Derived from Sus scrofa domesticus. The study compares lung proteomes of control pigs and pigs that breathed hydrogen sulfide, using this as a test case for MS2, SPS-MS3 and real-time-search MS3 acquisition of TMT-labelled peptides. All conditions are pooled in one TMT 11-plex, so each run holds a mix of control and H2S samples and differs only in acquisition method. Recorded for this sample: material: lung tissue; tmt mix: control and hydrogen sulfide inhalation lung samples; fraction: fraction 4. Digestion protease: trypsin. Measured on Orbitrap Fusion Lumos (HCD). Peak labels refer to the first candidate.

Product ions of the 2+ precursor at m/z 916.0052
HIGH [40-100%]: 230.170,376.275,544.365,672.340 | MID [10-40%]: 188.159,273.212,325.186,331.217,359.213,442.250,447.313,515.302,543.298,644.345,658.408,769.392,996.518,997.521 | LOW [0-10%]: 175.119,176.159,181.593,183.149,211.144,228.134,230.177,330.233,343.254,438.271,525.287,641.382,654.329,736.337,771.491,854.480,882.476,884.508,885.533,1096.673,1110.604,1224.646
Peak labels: 376.275 (y1); 447.313 (y2); 544.365 (y3); 658.408 (y4); 771.491 (y5); 885.533 (y6); 359.213 (b1); 736.337 (b4); 641.382 (y4-NH3); 442.250 (b2-CH4SO); 543.298 (b3-CH4SO); 672.340 (b4-CH4SO); 769.392 (b5-CH4SO); 882.476 (b6-CH4SO); 996.518 (b7-CH4SO); 331.217 (a1); 325.186 (int(PLN)); 438.271 (int(PLNL)); 230.170 (whole tag); 997.521 (b7-CH4SO isotope)
Candidates, best first:
* [+229.1629]-EM[+15.9949]TEPLNLNPAK[+229.1629]: secure
Mods: a TMT 6/10/11-plex tag on the N-terminus, oxidation on M2 and a TMT 6/10/11-plex tag on K12 | Calculated mass: 1829.9963 Da | Matched intensity: 76% | Bond coverage: 8 of 11 | Protein: N-acylneuraminate cytidylyltransferase (CMAS, A0A0B8RZN2) | Location: 189-200 | Organism: Sus scrofa | Neutral mass: 1829.996 Da | Order taken from the database: M2-E4, P5-L6